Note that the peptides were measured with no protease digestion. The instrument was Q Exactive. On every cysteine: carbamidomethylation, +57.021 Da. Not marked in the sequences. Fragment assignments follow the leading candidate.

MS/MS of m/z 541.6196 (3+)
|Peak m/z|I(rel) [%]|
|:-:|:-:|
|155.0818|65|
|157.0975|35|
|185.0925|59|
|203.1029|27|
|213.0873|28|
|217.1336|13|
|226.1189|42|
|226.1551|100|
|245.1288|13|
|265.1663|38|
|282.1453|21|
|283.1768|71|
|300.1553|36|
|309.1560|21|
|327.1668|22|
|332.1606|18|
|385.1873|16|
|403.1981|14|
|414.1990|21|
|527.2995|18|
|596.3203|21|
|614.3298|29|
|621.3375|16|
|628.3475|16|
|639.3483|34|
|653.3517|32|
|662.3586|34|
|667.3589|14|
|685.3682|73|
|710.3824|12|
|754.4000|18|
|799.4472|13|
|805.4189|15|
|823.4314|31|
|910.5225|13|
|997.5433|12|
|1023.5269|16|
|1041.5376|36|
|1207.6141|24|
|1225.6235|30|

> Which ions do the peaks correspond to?
- int(PK), 226.1551
- b7, 685.3682
- b3, 283.1768
- b2, 155.0818
- y2-H2O, 185.0925
- int(PQ), 226.1189
- b3-H2O, 265.1663
- y3, 300.1553
- b13 2+, 662.3586
- int(PKPQTS), 639.3483
- b13-H2O 2+, 653.3517
- y8-H2O, 823.4314
- y12-H2O, 1225.6235
- b6, 614.3298
- y2, 203.1029
- int(PQT), 327.1668
- int(PQT-H2O), 309.1560
- y3-H2O, 282.1453
- b6-H2O, 596.3203
- int(PQTS), 414.1990
- b5, 527.2995
- int(PFS), 332.1606
- b15 2+, 754.4000
- int(PKPFSA), 628.3475
- int(PFSA), 403.1981
- b7-H2O, 667.3589
- b9, 910.5225
- int(PF-CO), 217.1336
- int(PF), 245.1288

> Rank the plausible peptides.
GPKPFSAPKPQTSPSP
Estimated probability: 90%
Other contenders: -

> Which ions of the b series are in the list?
b2, b3, b5, b6, b7, b9, b13 and b15.

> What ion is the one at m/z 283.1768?
The ion b3 accounts for m/z 283.1768: the first 3 residues (GPK), charge 1+.

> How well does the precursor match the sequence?
Expected m/z 541.6227; deviation -5.8 ppm.